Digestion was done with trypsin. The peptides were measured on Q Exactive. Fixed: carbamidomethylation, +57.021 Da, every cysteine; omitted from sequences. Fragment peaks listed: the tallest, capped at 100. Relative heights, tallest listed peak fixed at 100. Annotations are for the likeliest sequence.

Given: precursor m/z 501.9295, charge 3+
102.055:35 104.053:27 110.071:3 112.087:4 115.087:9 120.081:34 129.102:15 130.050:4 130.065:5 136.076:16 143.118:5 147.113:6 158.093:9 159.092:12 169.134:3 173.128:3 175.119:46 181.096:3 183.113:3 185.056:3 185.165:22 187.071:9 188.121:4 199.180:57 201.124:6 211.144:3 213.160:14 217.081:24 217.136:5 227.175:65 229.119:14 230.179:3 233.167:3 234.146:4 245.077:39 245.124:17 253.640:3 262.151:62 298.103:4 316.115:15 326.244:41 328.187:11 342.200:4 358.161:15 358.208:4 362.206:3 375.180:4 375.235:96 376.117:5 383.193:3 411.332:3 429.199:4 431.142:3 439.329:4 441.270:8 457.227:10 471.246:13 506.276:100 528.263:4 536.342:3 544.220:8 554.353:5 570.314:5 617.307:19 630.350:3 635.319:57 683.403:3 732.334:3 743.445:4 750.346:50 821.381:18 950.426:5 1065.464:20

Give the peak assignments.
175.119: y1 +R | 262.151: y2 +S | 375.235: y3 +L | 188.121: y3(2+) | 506.276: y4 +M | 253.640: y4(2+) | 635.319: y5 +E | 750.346: y6 +D | 821.381: y7 +A | 950.426: y8 +E | 227.175: b2 +LL | 326.244: b3 +V | 439.329: b4 +L | 554.353: b5 +D | 683.403: b6 +E | 158.093: y1-17 | 245.124: y2-17 | 358.208: y3-17 | 617.307: y5-18 | 732.334: y6-18 | 536.342: b5-18 | 199.180: a2 | 411.332: a4 | 173.128: internal LS-28 | 183.113: internal LS-18 | 185.165: internal LV-28 | 187.071: internal AD | 201.124: internal LS | 213.160: internal LV | 217.081: internal DE-28 | 229.119: internal LD | 245.077: internal DE | 298.103: internal DEA-18 | 316.115: internal DEA | 328.187: internal VLD | 358.161: internal LDE | 376.117: internal DEM | 429.199: internal LDEA | 431.142: internal DEAD | 441.270: internal LVLD | 457.227: internal VLDE | 102.055: imm. E | 104.053: imm. M | 112.087: imm. R-17

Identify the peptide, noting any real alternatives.
LLVLDEADEMLSR
Confidence in the match: 0.99

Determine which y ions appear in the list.
y1, y2, y3, y4, y5, y6, y7 and y8.

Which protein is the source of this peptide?
RNA helicase (SHCRBa_008_B11_F_370, A0A059Q0W4, Saccharum hybrid), residues 179 to 191.

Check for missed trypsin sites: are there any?
None.